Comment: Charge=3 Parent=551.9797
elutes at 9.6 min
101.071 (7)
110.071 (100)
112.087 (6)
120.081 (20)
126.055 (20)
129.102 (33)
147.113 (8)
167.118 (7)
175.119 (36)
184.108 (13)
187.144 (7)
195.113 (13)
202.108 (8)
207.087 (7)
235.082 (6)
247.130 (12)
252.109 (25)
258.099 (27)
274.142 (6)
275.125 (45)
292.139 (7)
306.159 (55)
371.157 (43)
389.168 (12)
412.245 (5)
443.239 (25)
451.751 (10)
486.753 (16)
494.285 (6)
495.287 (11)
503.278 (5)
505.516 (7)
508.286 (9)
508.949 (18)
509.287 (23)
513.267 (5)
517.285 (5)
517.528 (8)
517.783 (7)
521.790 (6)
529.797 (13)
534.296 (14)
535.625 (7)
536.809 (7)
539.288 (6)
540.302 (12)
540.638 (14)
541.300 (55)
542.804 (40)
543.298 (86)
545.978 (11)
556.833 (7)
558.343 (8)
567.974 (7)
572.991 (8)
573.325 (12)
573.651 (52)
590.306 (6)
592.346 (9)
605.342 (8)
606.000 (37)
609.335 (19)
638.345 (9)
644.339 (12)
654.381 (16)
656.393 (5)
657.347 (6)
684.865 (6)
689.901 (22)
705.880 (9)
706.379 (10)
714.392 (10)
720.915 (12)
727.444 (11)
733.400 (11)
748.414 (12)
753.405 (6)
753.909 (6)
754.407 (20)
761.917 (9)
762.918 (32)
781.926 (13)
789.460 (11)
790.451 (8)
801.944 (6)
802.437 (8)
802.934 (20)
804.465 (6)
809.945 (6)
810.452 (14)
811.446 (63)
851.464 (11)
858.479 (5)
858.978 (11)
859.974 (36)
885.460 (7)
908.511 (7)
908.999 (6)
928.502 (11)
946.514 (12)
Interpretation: GAFANLEKHKGKTPR
Confidence in the match: 0.90
Intensity explained: 14%
Protein match: Beta-galactosidase (Amuc_1686, B2UM60)
Protein's organism: Akkermansia muciniphila
Neutral mass: 1652.917 Da
Residues the ladder does not order: G1-F3, N5-K8, H9-K10, G11-P14
Annotation: 101.071 -> a2, 110.071 -> immonium H, 112.087 -> immonium R-NH3, 120.081 -> immonium F, 175.119 -> y1, 412.245 -> y7²⁺, 545.978 -> precursor-H2O³⁺, 558.343 -> y5, 654.381 -> y11²⁺, 689.901 -> y12²⁺

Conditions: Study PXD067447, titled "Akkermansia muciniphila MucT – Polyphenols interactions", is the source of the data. The sample was obtained from Akkermansia muciniphila ATCC BAA-835. The sample: strain: MucT (ATCC BAA-835); material: cells; medium: basal medium; treatment: vehicle control; time: 21 h. Digestion of the proteins employed trypsin. The peptide ions were fragmented by HCD; the mass spectrometer was Orbitrap Exploris 480.